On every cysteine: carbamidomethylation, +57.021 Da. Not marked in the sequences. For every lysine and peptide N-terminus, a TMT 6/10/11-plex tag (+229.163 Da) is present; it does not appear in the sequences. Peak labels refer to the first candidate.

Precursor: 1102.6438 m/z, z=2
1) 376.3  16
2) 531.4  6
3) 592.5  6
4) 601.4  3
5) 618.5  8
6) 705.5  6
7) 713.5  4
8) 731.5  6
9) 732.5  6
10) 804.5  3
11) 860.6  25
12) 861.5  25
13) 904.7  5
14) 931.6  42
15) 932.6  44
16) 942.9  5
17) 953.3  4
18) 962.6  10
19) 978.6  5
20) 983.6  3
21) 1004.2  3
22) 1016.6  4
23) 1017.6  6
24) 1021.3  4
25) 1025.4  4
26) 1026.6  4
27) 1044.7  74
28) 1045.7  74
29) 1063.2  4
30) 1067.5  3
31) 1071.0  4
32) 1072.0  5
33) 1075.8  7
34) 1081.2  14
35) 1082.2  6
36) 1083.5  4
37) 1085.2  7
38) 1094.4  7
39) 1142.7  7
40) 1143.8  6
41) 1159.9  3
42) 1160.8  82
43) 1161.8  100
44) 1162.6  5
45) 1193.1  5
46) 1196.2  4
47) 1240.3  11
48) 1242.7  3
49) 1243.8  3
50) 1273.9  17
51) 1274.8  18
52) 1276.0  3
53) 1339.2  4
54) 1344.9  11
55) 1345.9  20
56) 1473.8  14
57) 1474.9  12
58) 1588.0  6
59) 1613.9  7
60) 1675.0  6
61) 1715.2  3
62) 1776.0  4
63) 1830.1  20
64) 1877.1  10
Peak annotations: 376.3: y1 +K, 592.5: y3 +TD, 705.5: y4 +L, 804.5: y5 +V, 962.6: y7 +GT, 1160.8: y9 +PT, 1273.9: y10 +L, 1344.9: y11 +A, 1473.8: y12 +E, 531.4: b3 +VTT, 618.5: b4 +S, 731.5: b5 +L, 860.6: b6 +E, 931.6: b7 +A, 1044.7: b8 +L, 1242.7: b10 +PT, 1142.7: y9-H2O, 601.4: b4-NH3, 713.5: b5-H2O, 1026.6: b8-H2O, 1016.6: a8, 1474.9: y12 isotope
Leading candidate: VTTSLEALPTGTVLTDK
Chance of being right: 98%
Modified residues: only the fixed ones; Chemical formula: C92[13C]8H172N20[15N]2O32; Calculated monoisotopic mass: 2203.2717 Da; Share of listed intensity explained: 43%; Bonds covered: 11 of 16; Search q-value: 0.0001; From protein: Serine/threonine-protein kinase VRK3 (VRK3, Q8IV63); Location: 145-161; Taxon: Homo sapiens; Precursor neutral mass: 2203.273 Da; Residues whose order the peaks leave open: V1-T3, P9-T10, G11-T12, T15-D16

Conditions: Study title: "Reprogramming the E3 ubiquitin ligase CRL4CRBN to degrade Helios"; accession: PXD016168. Organism of origin: Homo sapiens. Conditions of this sample: run type: fraction series; strain: Jurkat; material: cells; health: T-cell acute lymphoblastic leukemia cell line; time: 4 hours; tmt channels: vehicle (DMSO) x3, ALV1 1 µM, ALV2 1 µM; fraction: 19. The sample was digested using trypsin. Mass spectrometer Orbitrap Fusion Lumos, fragmentation CID. Fragment tolerance: 0.5 m/z.